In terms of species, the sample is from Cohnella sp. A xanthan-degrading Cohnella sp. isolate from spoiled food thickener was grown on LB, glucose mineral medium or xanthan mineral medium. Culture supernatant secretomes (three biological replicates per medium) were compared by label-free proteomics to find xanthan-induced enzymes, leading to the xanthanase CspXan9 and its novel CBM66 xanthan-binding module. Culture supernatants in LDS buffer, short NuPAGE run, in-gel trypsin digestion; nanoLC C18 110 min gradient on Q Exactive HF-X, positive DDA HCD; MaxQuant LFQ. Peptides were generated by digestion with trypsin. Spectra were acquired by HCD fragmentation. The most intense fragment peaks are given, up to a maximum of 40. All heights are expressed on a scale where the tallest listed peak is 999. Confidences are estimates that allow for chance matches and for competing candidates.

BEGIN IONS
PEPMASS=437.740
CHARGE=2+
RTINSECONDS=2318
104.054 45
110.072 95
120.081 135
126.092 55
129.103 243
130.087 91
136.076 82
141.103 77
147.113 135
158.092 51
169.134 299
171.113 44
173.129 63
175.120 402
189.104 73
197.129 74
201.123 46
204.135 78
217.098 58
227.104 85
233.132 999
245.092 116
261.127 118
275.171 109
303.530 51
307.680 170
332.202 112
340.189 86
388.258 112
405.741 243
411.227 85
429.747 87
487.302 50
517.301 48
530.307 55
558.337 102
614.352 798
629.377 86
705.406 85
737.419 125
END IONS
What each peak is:
immonium M	104.054
y1-H2O	129.103
y1-NH3	130.087
y1	147.113
b2-CH4SO	197.129
y2	204.135
int(PE)	227.104
a2	233.132
b2	261.127
y3	275.171
y6++	307.680
int(LPE)	340.189
y4	388.258
p-CH4SO++	405.741
int(PELA)	411.227
y5	517.301
y6	614.352
Candidate: M[+15.9949]LPELAGK
How sure: 0.99
Modifications: oxidation on M1
Chemical formula: C38H67N9O12S
Calculated monoisotopic mass: 873.4630 Da
Explained intensity: 60%
Cleavages seen: 6 of 7
Neutral mass: 873.465 Da
Residues the ladder does not order: M1-L2